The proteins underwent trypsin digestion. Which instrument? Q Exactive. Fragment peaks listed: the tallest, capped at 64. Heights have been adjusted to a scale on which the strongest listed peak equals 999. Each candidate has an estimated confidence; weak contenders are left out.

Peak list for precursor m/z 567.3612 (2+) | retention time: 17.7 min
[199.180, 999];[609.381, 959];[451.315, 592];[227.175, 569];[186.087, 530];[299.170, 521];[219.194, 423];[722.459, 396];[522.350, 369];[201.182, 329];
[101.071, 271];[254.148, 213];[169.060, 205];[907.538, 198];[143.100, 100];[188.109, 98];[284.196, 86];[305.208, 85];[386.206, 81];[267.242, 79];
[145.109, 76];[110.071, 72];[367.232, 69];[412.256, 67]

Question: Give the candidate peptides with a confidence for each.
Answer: LLGQLSAK[+304.2054]
Confidence: 99%

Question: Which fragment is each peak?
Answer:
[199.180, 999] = a2;[609.381, 959] = y3;[451.315, 592] = y1;[227.175, 569] = b2;[186.087, 530] = GQ internal;[299.170, 521] = LGQ internal;[219.194, 423] = unassigned;[722.459, 396] = y4;[522.350, 369] = y2;[201.182, 329] = unassigned;
[101.071, 271] = Q immonium;[254.148, 213] = unassigned;[169.060, 205] = unassigned;[907.538, 198] = y6;[143.100, 100] = unassigned;[188.109, 98] = unassigned;[284.196, 86] = b3;[305.208, 85] = cleaved tag;[386.206, 81] = unassigned;[267.242, 79] = unassigned;
[145.109, 76] = unassigned;[110.071, 72] = unassigned;[367.232, 69] = unassigned;[412.256, 67] = b4